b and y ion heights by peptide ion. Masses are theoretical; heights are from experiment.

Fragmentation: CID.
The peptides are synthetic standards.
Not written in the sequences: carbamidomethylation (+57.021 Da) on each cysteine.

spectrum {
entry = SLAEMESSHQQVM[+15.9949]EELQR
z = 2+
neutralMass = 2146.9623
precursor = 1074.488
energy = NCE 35
1. m/z 874.3906 I 100 = y(14)++
2. m/z 1048.5092 I 83 = y(8)
3. m/z 974.4304 I 67 = y(16)++
4. m/z 1176.5677 I 67 = y(9)
5. m/z 1327.5947 I 67 = b(12)
6. m/z 1603.6727 I 67 = b(14)
7. m/z 545.3042 I 50 = y(4)
8. m/z 674.3468 I 50 = y(5)
9. m/z 1100.4677 I 50 = b(10)
10. m/z 1228.5262 I 50 = b(11)
11. m/z 1313.6267 I 50 = y(10)
12. m/z 1487.6907 I 50 = y(12)
13. m/z 1732.7153 I 50 = b(15)
14. m/z 416.2616 I 33 = y(3)
15. m/z 821.3822 I 33 = y(6)
16. m/z 920.4506 I 33 = y(7)
17. m/z 938.9118 I 33 = y(15)++
18. m/z 972.4091 I 33 = b(9)
19. m/z 1030.9724 I 33 = y(17)++
20. m/z 1400.6587 I 33 = y(11)
21. m/z 1474.6301 I 33 = b(13)
22. m/z 1973.8579 I 33 = b(17)
}

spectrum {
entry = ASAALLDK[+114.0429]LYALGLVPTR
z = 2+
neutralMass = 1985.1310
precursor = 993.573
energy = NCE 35
1. m/z 1613.9261 I 100 = b(15)
2. m/z 642.3457 I 99 = b(7)
3. m/z 373.2194 I 87 = y(3)
4. m/z 1344.7998 I 70 = y(11)
5. m/z 826.5145 I 68 = y(8)
6. m/z 755.4774 I 51 = y(7)
7. m/z 1102.6619 I 40 = y(10)
8. m/z 472.2878 I 39 = y(4)
9. m/z 1459.8268 I 35 = y(12)
10. m/z 1514.8577 I 31 = b(14)
11. m/z 1160.6310 I 25 = b(10)
12. m/z 1231.6681 I 22 = b(11)
13. m/z 1572.9108 I 17 = y(13)
14. m/z 884.4836 I 13 = b(8)
15. m/z 585.3719 I 12 = y(5)
16. m/z 1401.7737 I 7 = b(13)
17. m/z 414.2347 I 6 = b(5)
18. m/z 527.3188 I 6 = b(6)
19. m/z 786.9590 I 6 = y(13)++
20. m/z 843.5011 I 6 = y(14)++
21. m/z 914.5382 I 4 = y(16)++
22. m/z 1685.9949 I 4 = y(14)
23. m/z 879.0197 I 3 = y(15)++
24. m/z 1812.0266 I 3 = b(17)
25. m/z 499.2875 I 2 = b(9)++
26. m/z 616.3377 I 2 = b(11)++
27. m/z 730.4170 I 2 = y(12)++
28. m/z 807.4667 I 2 = b(15)++
29. m/z 855.9931 I 2 = b(16)++
30. m/z 958.0542 I 2 = y(17)++
31. m/z 997.5677 I 2 = b(9)
32. m/z 301.1506 I 1 = b(4)
33. m/z 672.9036 I 1 = y(11)++
34. m/z 989.5778 I 1 = y(9)
35. m/z 1710.9789 I 1 = b(16)
}

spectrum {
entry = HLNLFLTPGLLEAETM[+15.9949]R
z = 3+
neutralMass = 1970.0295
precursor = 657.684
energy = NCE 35
1. m/z 839.4774 I 100 = b(7)
2. m/z 566.7870 I 99 = y(10)++
3. m/z 610.3635 I 88 = b(11)++
4. m/z 752.3243 I 83 = y(6)
5. m/z 710.4034 I 73 = b(13)++
6. m/z 623.2817 I 65 = y(5)
7. m/z 552.2446 I 60 = y(4)
8. m/z 738.4297 I 54 = b(6)
9. m/z 553.8215 I 48 = b(10)++
10. m/z 423.2020 I 43 = y(3)
11. m/z 774.9247 I 39 = b(14)++
12. m/z 865.4084 I 36 = y(7)
13. m/z 825.4485 I 26 = b(15)++
14. m/z 1106.6357 I 23 = b(10)
15. m/z 420.2423 I 21 = b(7)++
16. m/z 1132.5667 I 21 = y(10)
17. m/z 625.3456 I 19 = b(5)
18. m/z 674.8848 I 17 = b(12)++
19. m/z 322.1544 I 16 = y(2)
20. m/z 993.5516 I 16 = b(9)
21. m/z 617.3108 I 15 = y(11)++
22. m/z 898.9662 I 12 = b(16)++
23. m/z 433.2078 I 10 = y(7)++
24. m/z 497.2794 I 9 = b(9)++
25. m/z 478.2773 I 7 = b(4)
26. m/z 1219.7197 I 6 = b(11)
27. m/z 1035.5139 I 5 = y(9)
28. m/z 376.6658 I 3 = y(6)++
29. m/z 489.7499 I 3 = y(8)++
30. m/z 860.9506 I 2 = y(15)++
31. m/z 1233.6144 I 2 = y(11)
32. m/z 251.1503 I 1 = b(2)
33. m/z 313.1765 I 1 = b(5)++
34. m/z 369.7185 I 1 = b(6)++
35. m/z 747.3871 I 1 = y(13)++
36. m/z 978.4924 I 1 = y(8)
}

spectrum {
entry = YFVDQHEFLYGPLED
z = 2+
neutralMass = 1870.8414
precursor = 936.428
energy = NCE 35
1. m/z 1342.6102 I 100 = b(10)
2. m/z 1179.5470 I 51 = b(9)
3. m/z 869.9092 I 50 = b(14)++
4. m/z 530.2457 I 42 = y(5)
5. m/z 693.3090 I 33 = y(6)
6. m/z 1399.6317 I 24 = b(11)
7. m/z 1066.4629 I 18 = b(8)
8. m/z 806.3931 I 17 = y(7)
9. m/z 805.3879 I 15 = b(13)++
10. m/z 473.2242 I 13 = y(4)
11. m/z 919.3945 I 8 = b(7)
12. m/z 748.8459 I 5 = b(12)++
13. m/z 1462.6486 I 5 = y(12)
14. m/z 781.3621 I 4 = y(13)++
15. m/z 1347.6216 I 4 = y(11)
16. m/z 1609.7686 I 4 = b(13)
17. m/z 731.8279 I 3 = y(12)++
18. m/z 790.3519 I 3 = b(6)
19. m/z 953.4615 I 3 = y(8)
20. m/z 311.1390 I 2 = b(2)
21. m/z 525.2344 I 2 = b(4)
22. m/z 1082.5040 I 2 = y(9)
23. m/z 1219.5630 I 2 = y(10)
24. m/z 610.2852 I 1 = y(10)++
25. m/z 653.2930 I 1 = b(5)
26. m/z 674.3144 I 1 = y(11)++
27. m/z 854.8963 I 1 = y(14)++
28. m/z 1561.7169 I 1 = y(13)
}

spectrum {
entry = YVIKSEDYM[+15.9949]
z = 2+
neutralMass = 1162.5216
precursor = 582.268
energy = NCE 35
1. m/z 573.1861 I 100 = y(4)
2. m/z 901.3972 I 42 = y(7)
3. m/z 263.1390 I 17 = b(2)
4. m/z 444.1435 I 17 = y(3)
5. m/z 788.3131 I 17 = y(6)
6. m/z 998.4829 I 17 = b(8)
7. m/z 660.2181 I 8 = y(5)
}

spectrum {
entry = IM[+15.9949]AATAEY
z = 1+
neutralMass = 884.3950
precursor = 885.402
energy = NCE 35
1. m/z 704.3284 I 100 = b(7)
2. m/z 625.2828 I 99 = y(6)
3. m/z 575.2858 I 12 = b(6)
4. m/z 311.1237 I 3 = y(2)
5. m/z 403.2010 I 3 = b(4)
6. m/z 504.2487 I 3 = b(5)
7. m/z 332.1638 I 2 = b(3)
8. m/z 554.2457 I 2 = y(5)
9. m/z 483.2086 I 1 = y(4)
}

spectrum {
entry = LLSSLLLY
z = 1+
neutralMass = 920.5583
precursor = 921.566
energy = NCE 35
1. m/z 740.4916 I 100 = b(7)
2. m/z 627.4076 I 83 = b(6)
3. m/z 514.3235 I 29 = b(5)
4. m/z 695.3974 I 18 = y(6)
5. m/z 401.2395 I 6 = b(4)
6. m/z 314.2074 I 3 = b(3)
7. m/z 521.3334 I 3 = y(4)
8. m/z 295.1652 I 2 = y(2)
9. m/z 408.2493 I 2 = y(3)
10. m/z 608.3654 I 2 = y(5)
}

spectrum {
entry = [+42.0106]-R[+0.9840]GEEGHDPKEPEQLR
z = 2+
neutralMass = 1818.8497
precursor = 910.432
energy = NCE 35
1. m/z 996.5472 I 100 = y(8)
2. m/z 824.3170 I 49 = b(7)
3. m/z 810.8843 I 29 = y(14)++
4. m/z 642.3569 I 19 = y(5)
5. m/z 624.8202 I 10 = y(10)++
6. m/z 717.8522 I 6 = y(12)++
7. m/z 1111.5742 I 6 = y(9)
8. m/z 653.3309 I 5 = y(11)++
9. m/z 782.3735 I 5 = y(13)++
10. m/z 709.2900 I 4 = b(6)
11. m/z 1178.5072 I 4 = b(10)
12. m/z 771.3995 I 3 = y(6)
13. m/z 416.2616 I 2 = y(3)
14. m/z 823.3763 I 2 = b(14)++
15. m/z 1305.6545 I 2 = y(11)
16. m/z 1404.6027 I 2 = b(12)
17. m/z 638.2836 I 1 = b(11)++
18. m/z 1248.6332 I 1 = y(10)
}

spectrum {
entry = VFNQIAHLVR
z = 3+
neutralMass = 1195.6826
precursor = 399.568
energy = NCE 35
1. m/z 475.7802 I 100 = y(8)++
2. m/z 549.3143 I 43 = y(9)++
3. m/z 247.1441 I 10 = b(2)
4. m/z 298.1874 I 2 = y(5)++
5. m/z 354.7294 I 2 = y(6)++
6. m/z 387.2714 I 2 = y(3)
7. m/z 418.7587 I 2 = y(7)++
8. m/z 489.2456 I 2 = b(4)
9. m/z 524.3303 I 2 = y(4)
10. m/z 595.3674 I 2 = y(5)
11. m/z 175.1190 I 1 = y(1)
12. m/z 262.6688 I 1 = y(4)++
13. m/z 708.4515 I 1 = y(6)
}